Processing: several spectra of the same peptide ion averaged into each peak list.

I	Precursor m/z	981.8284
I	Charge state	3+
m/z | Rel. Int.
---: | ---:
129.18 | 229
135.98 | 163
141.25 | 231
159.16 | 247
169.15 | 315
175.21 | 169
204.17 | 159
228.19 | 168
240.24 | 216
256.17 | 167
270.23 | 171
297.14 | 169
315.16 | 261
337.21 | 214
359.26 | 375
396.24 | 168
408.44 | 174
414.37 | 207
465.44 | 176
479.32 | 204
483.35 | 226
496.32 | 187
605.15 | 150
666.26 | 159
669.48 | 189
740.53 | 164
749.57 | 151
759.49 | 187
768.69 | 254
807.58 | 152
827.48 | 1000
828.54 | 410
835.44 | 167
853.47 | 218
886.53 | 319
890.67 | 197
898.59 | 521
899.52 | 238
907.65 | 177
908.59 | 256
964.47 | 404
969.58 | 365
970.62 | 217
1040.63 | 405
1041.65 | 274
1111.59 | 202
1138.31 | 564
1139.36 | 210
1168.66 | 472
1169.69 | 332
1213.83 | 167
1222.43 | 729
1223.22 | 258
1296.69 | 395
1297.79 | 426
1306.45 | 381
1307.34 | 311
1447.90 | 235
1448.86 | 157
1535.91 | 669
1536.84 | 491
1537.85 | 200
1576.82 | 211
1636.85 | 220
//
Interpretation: SASSPAPAPAAASLQTPAAGAGAAAAPSFHPSR
Reliability: secure, 99%
Formula: C127H199N39O42; Calculated mass: 2942.4635 Da; Backbone bonds with an ion: 18 of 32
Peak annotations:
ion	m/z
b2	159.16
y1	175.21
b3-18	228.19
b4-18	315.16
y3	359.26
y7^2+	414.37
y4-17	479.32
b6-18	483.35
y4	496.32
b8	669.48
y17-18^2+ or y25^3+	759.49
y17^2+	768.69
y7	827.48
y7 13C	828.54
y8	898.59
y8 13C	899.52
b11	908.59
y9	969.58
y9 13C	970.62
y10	1040.63
y10 13C	1041.65
y11	1111.59
y25^2+	1138.31
y12	1168.66
y12 13C	1169.69
y27^2+	1222.43
y14	1296.69
y29^2+	1306.45
y17	1535.91
y17 13C	1536.84
b18	1576.82
y18	1636.85

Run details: The sample was taken from Zea mays. Fragmentation was carried out by HCD. Fragments were measured at unit resolution, so match them within 0.5 m/z.